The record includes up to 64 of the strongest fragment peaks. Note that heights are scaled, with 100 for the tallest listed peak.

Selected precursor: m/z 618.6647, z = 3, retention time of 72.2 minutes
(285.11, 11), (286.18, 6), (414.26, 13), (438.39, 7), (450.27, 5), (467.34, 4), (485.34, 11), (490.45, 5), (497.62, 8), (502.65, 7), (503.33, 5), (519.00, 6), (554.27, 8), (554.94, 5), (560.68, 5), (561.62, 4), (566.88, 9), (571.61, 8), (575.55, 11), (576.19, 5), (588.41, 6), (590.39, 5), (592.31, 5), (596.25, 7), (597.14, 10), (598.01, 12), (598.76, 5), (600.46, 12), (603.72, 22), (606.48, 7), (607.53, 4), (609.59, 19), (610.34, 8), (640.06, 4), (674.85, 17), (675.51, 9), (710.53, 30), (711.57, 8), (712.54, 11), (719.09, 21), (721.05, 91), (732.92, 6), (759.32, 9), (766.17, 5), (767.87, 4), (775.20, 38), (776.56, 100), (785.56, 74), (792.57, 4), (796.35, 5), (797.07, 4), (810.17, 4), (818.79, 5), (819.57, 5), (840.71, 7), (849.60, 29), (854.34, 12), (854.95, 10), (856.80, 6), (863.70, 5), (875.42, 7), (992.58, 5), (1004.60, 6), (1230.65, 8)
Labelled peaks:
285.11  b2
414.26  b3
438.39  y6^2
450.27  y3
490.45  b8^2
502.65  y7^2
566.88  y13^3
571.61  b9^2
712.54  y5
721.05  y11^2
776.56  b12^2
785.56  y12^2
849.60  y13^2
854.34  b13^2
875.42  y6
1004.60  y7
1230.65  y9
ID: (+57.02)-VKEPLPEEYVYFRK 85%; other 15%
Mods: carbamidomethylation on the N-terminus; Formula: C88H132N20O24; Share of listed intensity explained: 50%; Backbone bonds with an ion: 10 of 13; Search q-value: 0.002; Protein match: Alanine dehydrogenase (ald, Q08352); Residues: 73-86; Precursor neutral mass: 1852.972 Da; Order not shown by the fragments: P4-L5, P6-E7, V10-Y11

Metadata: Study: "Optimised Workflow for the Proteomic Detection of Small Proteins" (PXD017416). Organism of origin: Bacillus subtilis subsp. subtilis str. 168. Sample details: strain: 168 trp+; material: cells; extract: Lys-C digest; method: LTQ Orbitrap Elite, CID. The data were collected using CID fragmentation. Low-resolution MS/MS; allow 0.5 m/z on fragment masses.